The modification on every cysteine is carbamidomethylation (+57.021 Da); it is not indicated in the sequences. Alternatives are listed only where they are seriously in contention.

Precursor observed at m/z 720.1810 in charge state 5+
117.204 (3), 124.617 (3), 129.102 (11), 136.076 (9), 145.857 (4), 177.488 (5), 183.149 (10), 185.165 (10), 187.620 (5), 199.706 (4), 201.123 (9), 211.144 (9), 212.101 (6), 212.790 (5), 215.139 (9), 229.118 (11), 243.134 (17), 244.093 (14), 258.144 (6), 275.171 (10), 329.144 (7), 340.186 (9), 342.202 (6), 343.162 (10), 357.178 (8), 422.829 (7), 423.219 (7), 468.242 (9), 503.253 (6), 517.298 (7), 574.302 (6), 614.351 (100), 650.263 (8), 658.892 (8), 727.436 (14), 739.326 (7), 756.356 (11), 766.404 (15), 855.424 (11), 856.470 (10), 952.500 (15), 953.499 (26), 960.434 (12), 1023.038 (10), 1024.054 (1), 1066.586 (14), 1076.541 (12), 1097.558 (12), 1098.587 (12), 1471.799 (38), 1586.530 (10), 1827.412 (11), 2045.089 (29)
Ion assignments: 275.171 (y2); 517.298 (y4); 614.351 (y5); 727.436 (y6); 856.470 (y7); 1098.587 (y9); 1471.799 (y12); 2045.089 (y17); 1023.038 (y17(2+)); 329.144 (b4); 756.356 (b8); 855.424 (b9); 1097.558 (b11); 129.102 (y1-H2O); 258.144 (y2-NH3); 739.326 (b8-NH3); 183.149 (internal-PL-CO); 201.123 (internal-DL-CO); 211.144 (internal-PL); 212.101 (internal-PN); 215.139 (internal-LE-CO); 229.118 (internal-DL); 243.134 (internal-LE); 244.093 (internal-NE); 340.186 (internal-ELP); 342.202 (internal-EVL); 343.162 (internal-NEV); 357.178 (internal-IDQ); 468.242 (internal-PLEQ); 503.253 (internal-PLYE); 574.302 (internal-PNSFK); 136.076 (Imm-Y)
First choice: GGVDLANEVLEVIDQPNSFKPLYELELPLEQK, probability 0.90
Elemental formula: C163H258N38O53 | Calculated mass: 3595.8661 Da | Share of listed intensity explained: 70% | Cleavages seen: 12 of 31 | From protein: Formate--tetrahydrofolate ligase (fhs, Q99TD2) | Residues: 415-446

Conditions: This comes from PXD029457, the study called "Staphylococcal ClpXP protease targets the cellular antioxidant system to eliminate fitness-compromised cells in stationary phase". This one is from Staphylococcus aureus. The digest was prepared with trypsin. Instrument for these spectra: Orbitrap Fusion Lumos.